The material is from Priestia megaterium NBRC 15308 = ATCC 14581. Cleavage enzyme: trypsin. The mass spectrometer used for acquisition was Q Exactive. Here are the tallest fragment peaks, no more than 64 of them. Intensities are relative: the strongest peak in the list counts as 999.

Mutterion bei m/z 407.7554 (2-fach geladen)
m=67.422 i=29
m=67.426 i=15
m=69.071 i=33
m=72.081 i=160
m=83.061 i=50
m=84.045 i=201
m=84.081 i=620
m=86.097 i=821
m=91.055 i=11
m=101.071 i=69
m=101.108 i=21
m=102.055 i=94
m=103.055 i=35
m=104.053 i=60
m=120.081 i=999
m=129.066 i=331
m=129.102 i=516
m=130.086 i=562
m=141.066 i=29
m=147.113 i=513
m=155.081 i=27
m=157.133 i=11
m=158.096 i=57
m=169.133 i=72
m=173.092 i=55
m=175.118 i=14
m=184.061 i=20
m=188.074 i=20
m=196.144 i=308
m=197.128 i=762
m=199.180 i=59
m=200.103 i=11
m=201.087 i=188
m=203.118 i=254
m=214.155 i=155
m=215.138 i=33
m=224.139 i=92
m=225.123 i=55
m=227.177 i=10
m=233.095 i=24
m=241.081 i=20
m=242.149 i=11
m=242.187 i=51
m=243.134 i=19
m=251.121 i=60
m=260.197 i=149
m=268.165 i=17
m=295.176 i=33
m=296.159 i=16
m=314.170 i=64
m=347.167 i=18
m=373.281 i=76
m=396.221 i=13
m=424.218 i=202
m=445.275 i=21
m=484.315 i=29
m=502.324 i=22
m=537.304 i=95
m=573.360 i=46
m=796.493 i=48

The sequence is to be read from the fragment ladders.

Precursor (2+) at m/z 407.7554: neutral mass 813.496 Da.

We read the y series from the C-terminus, starting from water plus a proton (19.018):
y1 147.113: +128.095 = K
y2 260.197: +113.084 = L/I
y3 373.281: +113.084 = L/I
y4 502.324: +129.043 = E
y5 573.360: +71.036 = A
From the final y ion to the full peptide (MH+): 241.14 = a gap, perhaps L/I + Q

Reading, N- to C-terminus: <gap 241.14>AELLK (unresolved stretches are given as masses). L is written for L/I.

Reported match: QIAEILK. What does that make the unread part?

Gap 241.14 -> QI (241.143)
Its calculated mass is 813.496 Da, and the precursor gives 813.496.

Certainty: very strong, 99%
Explained peaks: 84.045 [imm(E-H2O)], 84.081 [imm(K-NH3)], 86.097 [imm(L/I)], 101.071 [a1], 101.108 [imm(K)], 102.055 [imm(E)], 129.102 [y1-H2O], 130.086 [y1-NH3], 147.113 [y1], 214.155 [a2], 224.139 [b2-H2O], 225.123 [b2-NH3], 242.149 [b2], 242.187 [y2-H2O], 260.197 [y2], 295.176 [b3-H2O], 296.159 [b3-NH3], 314.170 [int. IAE], 373.281 [y3], 424.218 [b4-H2O], 484.315 [y4-H2O], 502.324 [y4], 537.304 [b5-H2O], 573.360 [y5]